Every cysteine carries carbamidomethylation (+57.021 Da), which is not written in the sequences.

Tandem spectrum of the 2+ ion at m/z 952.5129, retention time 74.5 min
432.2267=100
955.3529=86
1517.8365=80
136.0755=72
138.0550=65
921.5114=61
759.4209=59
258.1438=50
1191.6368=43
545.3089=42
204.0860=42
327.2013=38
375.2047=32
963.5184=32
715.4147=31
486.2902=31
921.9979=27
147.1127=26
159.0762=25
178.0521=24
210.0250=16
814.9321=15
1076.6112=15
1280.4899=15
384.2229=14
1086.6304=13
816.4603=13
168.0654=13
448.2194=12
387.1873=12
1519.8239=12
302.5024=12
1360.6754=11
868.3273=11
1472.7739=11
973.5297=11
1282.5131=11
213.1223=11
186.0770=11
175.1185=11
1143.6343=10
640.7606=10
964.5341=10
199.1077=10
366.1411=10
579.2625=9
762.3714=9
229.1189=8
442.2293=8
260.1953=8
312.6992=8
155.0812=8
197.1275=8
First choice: SAVEPTKDIFTGLIGPMK - 0.99
Mods: none
Elemental formula: C86H142N20O26S
Intensity explained: 49%
Cleavages seen: 12 of 17
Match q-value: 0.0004
Protein: Ceruloplasmin (CP, P00450)
Position in protein: 541-558
Protein's organism: Homo sapiens
Neutral mass: 1903.011 Da
Fragment ions: 147.1127 is y_1, 375.2047 is y_3, 432.2267 is y_4, 545.3089 is y_5, 715.4147 is y_7, 816.4603 is y_8, 963.5184 is y_9, 1076.6112 is y_10, 1191.6368 is y_11, 1517.8365 is y_14, 759.4209 is y_14 2+, 159.0762 is b_2, 258.1438 is b_3, 387.1873 is b_4, 814.9321 is y_15-H2O 2+, 155.0812 is internal-GP, 199.1077 is internal-PT, 229.1189 is internal-VE, 327.2013 is internal-PTK, 442.2293 is internal-PTKD

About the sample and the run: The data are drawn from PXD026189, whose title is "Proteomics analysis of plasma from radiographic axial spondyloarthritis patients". Sample organism: Homo sapiens. Conditions of this sample: material: depleted plasma; treatment: adalimumab; clinical group: axial spondyloarthritis, responder. Enzyme: trypsin. Spectra were acquired on Q Exactive HF.